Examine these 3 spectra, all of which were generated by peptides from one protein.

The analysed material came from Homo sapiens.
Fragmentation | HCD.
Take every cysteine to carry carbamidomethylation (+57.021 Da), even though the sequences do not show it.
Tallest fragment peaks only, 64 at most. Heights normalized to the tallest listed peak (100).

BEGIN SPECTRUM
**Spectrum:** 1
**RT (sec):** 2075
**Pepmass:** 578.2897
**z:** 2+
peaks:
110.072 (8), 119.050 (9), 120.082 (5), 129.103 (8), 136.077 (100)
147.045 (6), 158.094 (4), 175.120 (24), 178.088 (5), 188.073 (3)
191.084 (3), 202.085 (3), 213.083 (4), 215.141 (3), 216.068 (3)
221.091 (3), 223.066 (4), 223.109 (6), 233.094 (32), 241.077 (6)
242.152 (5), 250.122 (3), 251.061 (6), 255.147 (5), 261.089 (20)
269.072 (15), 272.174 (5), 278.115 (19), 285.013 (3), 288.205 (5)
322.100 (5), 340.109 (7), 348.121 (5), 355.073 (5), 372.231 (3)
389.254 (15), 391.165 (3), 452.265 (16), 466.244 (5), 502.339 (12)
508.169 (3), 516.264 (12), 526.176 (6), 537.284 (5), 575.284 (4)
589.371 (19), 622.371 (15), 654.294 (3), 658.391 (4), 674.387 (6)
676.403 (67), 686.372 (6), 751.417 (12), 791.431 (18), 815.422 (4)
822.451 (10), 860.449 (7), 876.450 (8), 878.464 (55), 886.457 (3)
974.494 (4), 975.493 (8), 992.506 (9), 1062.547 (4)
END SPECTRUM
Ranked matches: {"YNSDSSLTLR": "very strong"}
Interpreted peaks: imm. Y 136.08, y1-NH3 158.09, y1 175.12, internal NS 202.09, internal LT 215.14, a2 250.12, b2-NH3 261.09, b2 278.12, y2 288.21, b3-NH3 348.12, y3-NH3 372.23, y3 389.25, y4 502.34, y5 589.37, y6-H2O 658.39, y6 676.40, y7 791.43, y8-H2O 860.45, y8 878.46, y9-H2O 974.49, y9 992.51

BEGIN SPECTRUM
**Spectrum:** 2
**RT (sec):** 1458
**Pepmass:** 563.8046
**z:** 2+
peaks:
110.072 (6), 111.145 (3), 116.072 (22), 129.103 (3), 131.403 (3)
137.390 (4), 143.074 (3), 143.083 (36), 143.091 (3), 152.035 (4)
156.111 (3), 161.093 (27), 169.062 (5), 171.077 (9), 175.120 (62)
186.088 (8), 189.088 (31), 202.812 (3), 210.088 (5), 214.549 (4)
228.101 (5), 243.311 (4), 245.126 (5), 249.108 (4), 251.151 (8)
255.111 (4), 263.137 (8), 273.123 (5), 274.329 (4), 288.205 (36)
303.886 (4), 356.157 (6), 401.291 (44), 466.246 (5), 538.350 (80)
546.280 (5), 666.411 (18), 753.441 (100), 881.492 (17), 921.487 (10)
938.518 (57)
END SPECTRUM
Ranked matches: {"STGQSQHLIR": "very strong"}
Interpreted peaks: imm. H 110.07, a2 161.09, b2-H2O 171.08, y1 175.12, internal GQ 186.09, b2 189.09, b3-H2O 228.10, internal HL 251.15, internal GQS-H2O 255.11, internal GQS 273.12, y2 288.21, b4-H2O 356.16, y3 401.29, internal SQHL 466.25, y4 538.35, y5 666.41, y6 753.44, y7 881.49, y8-NH3 921.49, y8 938.52

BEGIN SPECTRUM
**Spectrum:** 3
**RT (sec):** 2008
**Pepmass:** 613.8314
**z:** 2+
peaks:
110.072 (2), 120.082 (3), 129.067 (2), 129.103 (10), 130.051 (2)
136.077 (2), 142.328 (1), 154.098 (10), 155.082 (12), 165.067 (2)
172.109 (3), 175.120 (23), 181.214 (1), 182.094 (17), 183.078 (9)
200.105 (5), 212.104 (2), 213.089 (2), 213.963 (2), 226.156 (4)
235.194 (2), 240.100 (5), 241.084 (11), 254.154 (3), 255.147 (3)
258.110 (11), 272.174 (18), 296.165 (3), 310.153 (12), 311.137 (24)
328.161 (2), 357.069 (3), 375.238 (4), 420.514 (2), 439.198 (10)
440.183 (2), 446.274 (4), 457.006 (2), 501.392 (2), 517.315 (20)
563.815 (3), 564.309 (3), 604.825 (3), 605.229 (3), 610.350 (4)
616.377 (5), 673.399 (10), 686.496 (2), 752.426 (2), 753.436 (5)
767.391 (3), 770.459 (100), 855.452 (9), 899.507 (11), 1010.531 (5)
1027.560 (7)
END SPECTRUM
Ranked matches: {"QAQEPGVAASLR": "very strong"}
Interpreted peaks: internal PG 155.08, a2 172.11, y1 175.12, b2-H2O 182.09, b2-NH3 183.08, b2 200.11, internal QE-H2O 240.10, internal PGV 254.15, internal QE 258.11, b3-H2O 310.15, b3-NH3 311.14, b3 328.16, y3 375.24, b4-H2O 439.20, b4-NH3 440.18, y4 446.27, y5 517.32, prec-H2O 2+ 604.83, y6 616.38, y7 673.40, y8-NH3 753.44, y8 770.46, y9 899.51, y10-NH3 1010.53, y10 1027.56

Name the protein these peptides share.
Follistatin-related protein 4 (FSTL4, Q6MZW2).

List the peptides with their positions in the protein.
YNSDSSLTLR (227-236), QAQEPGVAASLR (350-361), STGQSQHLIR (578-587).

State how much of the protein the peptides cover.
Out of 842 residues, 32; that is 4%.